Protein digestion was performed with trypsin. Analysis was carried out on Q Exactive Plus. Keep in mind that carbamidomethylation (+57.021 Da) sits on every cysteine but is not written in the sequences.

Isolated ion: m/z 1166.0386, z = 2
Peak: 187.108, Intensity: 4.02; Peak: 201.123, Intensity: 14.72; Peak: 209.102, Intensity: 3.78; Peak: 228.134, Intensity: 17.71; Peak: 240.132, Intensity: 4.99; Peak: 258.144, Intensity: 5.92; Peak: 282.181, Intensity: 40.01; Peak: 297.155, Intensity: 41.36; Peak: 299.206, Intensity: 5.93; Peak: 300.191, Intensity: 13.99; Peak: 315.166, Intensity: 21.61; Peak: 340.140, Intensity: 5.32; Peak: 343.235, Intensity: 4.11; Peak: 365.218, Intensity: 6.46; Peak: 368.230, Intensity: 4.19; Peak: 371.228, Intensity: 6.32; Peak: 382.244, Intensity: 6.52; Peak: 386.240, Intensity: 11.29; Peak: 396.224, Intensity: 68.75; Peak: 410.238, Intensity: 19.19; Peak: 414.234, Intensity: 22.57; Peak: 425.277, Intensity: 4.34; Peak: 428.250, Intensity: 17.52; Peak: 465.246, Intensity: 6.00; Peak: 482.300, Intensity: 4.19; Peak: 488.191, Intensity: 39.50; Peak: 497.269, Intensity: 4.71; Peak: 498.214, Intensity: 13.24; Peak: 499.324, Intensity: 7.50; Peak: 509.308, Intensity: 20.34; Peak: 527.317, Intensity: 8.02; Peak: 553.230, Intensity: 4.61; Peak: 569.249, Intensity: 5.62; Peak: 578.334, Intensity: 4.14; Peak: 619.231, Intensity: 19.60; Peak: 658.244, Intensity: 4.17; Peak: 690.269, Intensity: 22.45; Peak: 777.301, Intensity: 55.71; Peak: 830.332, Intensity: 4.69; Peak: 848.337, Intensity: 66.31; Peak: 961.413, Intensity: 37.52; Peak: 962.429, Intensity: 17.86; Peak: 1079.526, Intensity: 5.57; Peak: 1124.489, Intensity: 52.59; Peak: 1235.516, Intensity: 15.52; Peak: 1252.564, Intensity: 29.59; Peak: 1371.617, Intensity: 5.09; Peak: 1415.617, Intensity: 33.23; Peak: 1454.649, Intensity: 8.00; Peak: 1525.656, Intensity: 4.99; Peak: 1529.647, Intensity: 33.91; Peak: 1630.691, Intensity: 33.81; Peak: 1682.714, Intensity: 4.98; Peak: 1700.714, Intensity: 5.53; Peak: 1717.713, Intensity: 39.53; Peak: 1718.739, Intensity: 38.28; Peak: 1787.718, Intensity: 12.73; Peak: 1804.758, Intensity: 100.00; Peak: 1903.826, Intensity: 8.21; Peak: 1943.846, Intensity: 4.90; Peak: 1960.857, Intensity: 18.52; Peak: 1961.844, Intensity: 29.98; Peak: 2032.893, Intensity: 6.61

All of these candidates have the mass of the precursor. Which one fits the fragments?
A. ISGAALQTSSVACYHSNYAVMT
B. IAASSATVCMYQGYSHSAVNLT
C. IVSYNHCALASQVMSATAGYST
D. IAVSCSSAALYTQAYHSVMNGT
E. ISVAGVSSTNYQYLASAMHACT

Option E, ISVAGVSSTNYQYLASAMHACT. b and y ion matches: 3 for A, 1 for B, 2 for C, 3 for D and 20 for E.

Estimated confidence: near certain
Identified fragments: 187.108 (int. SV); 201.123 (b2); 209.102 (int. HA); 228.134 (int. VAG); 240.132 (int. SVA-H2O); 258.144 (int. SVA); 282.181 (b3-H2O); 300.191 (b3); 315.166 (int. SVAG); 343.235 (a4); 371.228 (b4); 410.238 (b5-H2O); 428.250 (b5); 488.191 (y4); 499.324 (a6); 509.308 (b6-H2O); 527.317 (b6); 619.231 (y5); 690.269 (y6); 777.301 (y7); 830.332 (y8-H2O); 848.337 (y8); 961.413 (y9); 1079.526 (b11); 1124.489 (y10); 1235.516 (y11-NH3); 1415.617 (y12); 1529.647 (y13); 1630.691 (y14); 1700.714 (y15-NH3); 1717.713 (y15); 1787.718 (y16-NH3); 1804.758 (y16); 1903.826 (y17); 1960.857 (y18); 1961.844 (y18 M+1)